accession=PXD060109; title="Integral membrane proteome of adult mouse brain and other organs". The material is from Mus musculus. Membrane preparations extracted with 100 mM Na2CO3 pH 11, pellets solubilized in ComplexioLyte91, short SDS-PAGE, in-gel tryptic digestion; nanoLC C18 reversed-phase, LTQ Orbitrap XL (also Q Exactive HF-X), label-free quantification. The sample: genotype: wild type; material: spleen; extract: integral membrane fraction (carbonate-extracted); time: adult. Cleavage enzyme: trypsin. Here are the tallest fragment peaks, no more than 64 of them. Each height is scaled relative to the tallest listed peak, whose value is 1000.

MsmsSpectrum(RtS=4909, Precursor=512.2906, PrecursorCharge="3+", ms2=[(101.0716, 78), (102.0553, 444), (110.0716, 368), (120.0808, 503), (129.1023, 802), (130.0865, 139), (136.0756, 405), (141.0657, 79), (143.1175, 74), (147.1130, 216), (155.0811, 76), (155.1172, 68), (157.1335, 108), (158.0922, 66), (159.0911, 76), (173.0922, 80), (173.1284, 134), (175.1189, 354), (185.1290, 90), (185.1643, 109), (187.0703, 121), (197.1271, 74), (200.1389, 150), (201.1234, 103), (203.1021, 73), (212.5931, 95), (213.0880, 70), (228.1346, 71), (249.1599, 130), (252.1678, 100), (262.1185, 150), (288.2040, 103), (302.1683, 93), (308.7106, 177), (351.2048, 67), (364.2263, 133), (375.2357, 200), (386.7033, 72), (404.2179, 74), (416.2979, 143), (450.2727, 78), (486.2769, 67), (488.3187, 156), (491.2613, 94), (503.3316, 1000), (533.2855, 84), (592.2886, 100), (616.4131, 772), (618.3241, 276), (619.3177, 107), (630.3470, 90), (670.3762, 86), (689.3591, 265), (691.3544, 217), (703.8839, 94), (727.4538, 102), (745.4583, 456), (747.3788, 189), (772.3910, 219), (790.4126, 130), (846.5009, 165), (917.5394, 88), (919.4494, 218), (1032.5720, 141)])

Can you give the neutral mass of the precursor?
Neutral mass: 1533.850 Da; formula: (m/z − 1.00728) × 3.

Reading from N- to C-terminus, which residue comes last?
K = lysine.

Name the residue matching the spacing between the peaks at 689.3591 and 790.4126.
The peaks are 101.0535 apart, matching threonine (T) with residue mass 101.0477.

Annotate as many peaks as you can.
* 147.1130 = y1+ +K
* 416.2979 = y3+ +IR
* 503.3316 = y4+ +S
* 252.1678 = y4++
* 616.4131 = y5+ +L
* 308.7106 = y5++
* 745.4583 = y6+ +E
* 846.5009 = y7+ +T
* 917.5394 = y8+ +A
* 1032.5720 = y9+ +D
* 630.3470 = y11++ +NL
* 703.8839 = y12++ +F
* 618.3241 = b5+
* 689.3591 = b6+ +A
* 790.4126 = b7+ +T
* 919.4494 = b8+ +E
* 129.1023 = y1-H2O+
* 130.0865 = y1-NH3+
* 200.1389 = y3-NH3++
* 727.4538 = y6-H2O+
* 364.2263 = y6-H2O++
* 450.2727 = y8-H2O++
* 486.2769 = b4-NH3+
* 772.3910 = b7-H2O+
* 386.7033 = b7-H2O++
* 155.0811 = int AT-H2O
* 173.0922 = int AT
* 173.1284 = int LS-CO
* 187.0703 = int DA
* 201.1234 = int LS
* 228.1346 = int NL
* 262.1185 = int FN
* 102.0553 = immonium E
* 120.0808 = immonium F

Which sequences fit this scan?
{"KFNLDATELSIRK": 0.99}

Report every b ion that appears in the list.
b5, b6, b7 and b8.